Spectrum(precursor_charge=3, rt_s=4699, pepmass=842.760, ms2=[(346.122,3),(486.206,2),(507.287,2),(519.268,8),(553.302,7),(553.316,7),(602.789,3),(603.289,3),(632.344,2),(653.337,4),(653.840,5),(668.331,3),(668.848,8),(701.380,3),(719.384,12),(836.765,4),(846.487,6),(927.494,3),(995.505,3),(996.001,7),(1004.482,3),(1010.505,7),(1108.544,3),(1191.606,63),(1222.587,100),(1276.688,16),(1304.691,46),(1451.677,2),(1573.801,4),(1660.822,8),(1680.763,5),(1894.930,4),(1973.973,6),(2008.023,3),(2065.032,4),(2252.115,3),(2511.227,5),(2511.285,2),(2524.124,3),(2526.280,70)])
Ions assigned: [(519.268, "y4"), (632.344, "y5"), (719.384, "y6"), (1010.505, "y9"), (1222.587, "y11"), (668.331, "y12++"), (1680.763, "y15"), (1973.973, "y18"), (553.316, "b5"), (846.487, "b8"), (1191.606, "b11"), (1304.691, "b12"), (701.380, "b13++"), (1573.801, "b15"), (1660.822, "b16"), (1894.930, "b18"), (2008.023, "b19"), (2065.032, "b20"), (602.789, "y11-H2O++"), (603.289, "y11-NH3++"), (995.505, "b19-H2O++"), (996.001, "b19-NH3++"), (1276.688, "a12"), (836.765, "prec-H2O+++"), (2526.280, "prec")]
ID: LRPADPPVTEDLPDGSFSIGWTR
Estimated probability: 0.99
Mods: none | Formula: C113H172N30O36 | Theoretical neutral mass: 2525.2551 Da | Explained intensity: 88% | Bond coverage: 12 of 22 | Measured neutral mass: 2525.258 Da

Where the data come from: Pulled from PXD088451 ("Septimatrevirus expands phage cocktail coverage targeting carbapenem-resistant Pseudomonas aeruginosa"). Digestion was done with trypsin. Instrument: timsTOF HT.